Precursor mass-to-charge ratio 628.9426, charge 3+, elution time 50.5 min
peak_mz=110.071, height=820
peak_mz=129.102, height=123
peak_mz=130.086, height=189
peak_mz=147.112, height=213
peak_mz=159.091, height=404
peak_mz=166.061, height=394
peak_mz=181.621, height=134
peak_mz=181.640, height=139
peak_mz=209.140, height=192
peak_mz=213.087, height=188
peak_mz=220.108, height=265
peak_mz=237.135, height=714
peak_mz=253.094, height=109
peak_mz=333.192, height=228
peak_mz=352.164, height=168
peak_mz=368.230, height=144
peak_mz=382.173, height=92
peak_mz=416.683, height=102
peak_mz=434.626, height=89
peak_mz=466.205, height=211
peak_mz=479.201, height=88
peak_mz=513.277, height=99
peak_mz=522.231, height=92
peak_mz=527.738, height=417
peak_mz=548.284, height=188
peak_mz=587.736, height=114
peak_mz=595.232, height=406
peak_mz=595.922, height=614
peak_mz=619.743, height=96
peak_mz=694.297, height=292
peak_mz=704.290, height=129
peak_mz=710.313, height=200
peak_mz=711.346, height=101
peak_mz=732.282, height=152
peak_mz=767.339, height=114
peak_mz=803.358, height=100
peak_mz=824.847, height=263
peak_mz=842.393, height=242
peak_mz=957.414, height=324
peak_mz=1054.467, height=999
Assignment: VHDNPMHPDMYSQWK
Chance of being right: 99%
Chemical formula: C83H117N23O24S2
Explained intensity: 75%
Order not fixed by the main ion series: P5-M6, S12-Q13
Fragment assignments: 1054.47 [y8], 110.07 [H immonium], 237.14 [b2], 595.92 [y14 3+], 527.74 [y8 2+], 159.09 [W immonium], 957.41 [y7], 694.30 [b6], 824.85 [y13 2+], 842.39 [y6], 333.19 [y2], 147.11 [y1], 466.21 [b4], 710.31 [y11 2+], 209.14 [a2], 130.09 [y1-NH3], 213.09 [internal PD], 548.28 [y4], 352.16 [b3], 129.10 [y1-H2O], 767.34 [y12 2+], 587.74 [b10 2+], 253.09 [internal HD], 711.35 [y5]

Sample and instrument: Material from Arabidopsis thaliana was analysed. Conditions of this sample: genotype: DCS3 overexpression (HA tag); treatment: immunoprecipitation bait DCS3 (HA tag). Proteolysis was carried out with trypsin. MS instrument: Orbitrap Fusion | fragmentation: HCD.